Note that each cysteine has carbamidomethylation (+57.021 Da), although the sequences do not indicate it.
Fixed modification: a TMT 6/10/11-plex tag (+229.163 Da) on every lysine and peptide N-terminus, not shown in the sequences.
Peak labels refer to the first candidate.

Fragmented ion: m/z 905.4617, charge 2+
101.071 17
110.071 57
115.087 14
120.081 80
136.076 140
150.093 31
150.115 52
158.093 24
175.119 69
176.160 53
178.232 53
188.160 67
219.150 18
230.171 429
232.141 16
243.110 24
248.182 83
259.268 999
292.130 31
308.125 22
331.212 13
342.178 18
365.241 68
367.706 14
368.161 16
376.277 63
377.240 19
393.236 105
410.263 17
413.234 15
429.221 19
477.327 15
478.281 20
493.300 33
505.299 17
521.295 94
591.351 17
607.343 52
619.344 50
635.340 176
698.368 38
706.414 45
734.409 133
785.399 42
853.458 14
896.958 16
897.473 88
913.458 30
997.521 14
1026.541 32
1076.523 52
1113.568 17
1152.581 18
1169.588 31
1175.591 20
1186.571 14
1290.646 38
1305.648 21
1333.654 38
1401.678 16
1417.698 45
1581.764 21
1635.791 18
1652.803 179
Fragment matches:
175.119,y1 +R
232.141,y2 +G
331.212,y3 +V
478.281,y4 +F
698.368,y6 +GY
785.399,y7 +S
913.458,y8 +Q
1076.523,y9 +Y
1175.591,y10 +V
1417.698,y12 +QN
393.236,b1 +Y
521.295,b2 +Q
635.340,b3 +N
734.409,b4 +V
897.473,b5 +Y
1169.588,b8 +QSG
158.093,y1-NH3
365.241,a1
493.300,a2
607.343,a3
706.414,a4
896.958,parent-NH3++
308.125,int SGY
342.178,int QNV
368.161,int GYF
101.071,immonium Q
120.081,immonium F
136.076,immonium Y
230.171,tag ion
Peptide call: YQNVYQSGYFVGR - 0.99
Mass error: +2.2 ppm
Share of listed intensity explained: 47%
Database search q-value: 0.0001
Taxon: Bacillus subtilis

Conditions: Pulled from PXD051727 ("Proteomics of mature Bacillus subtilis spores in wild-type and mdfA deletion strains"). Material from Bacillus subtilis PY79 was analysed. The protein sample was treated with trypsin for digestion. Source instrument: Orbitrap Fusion.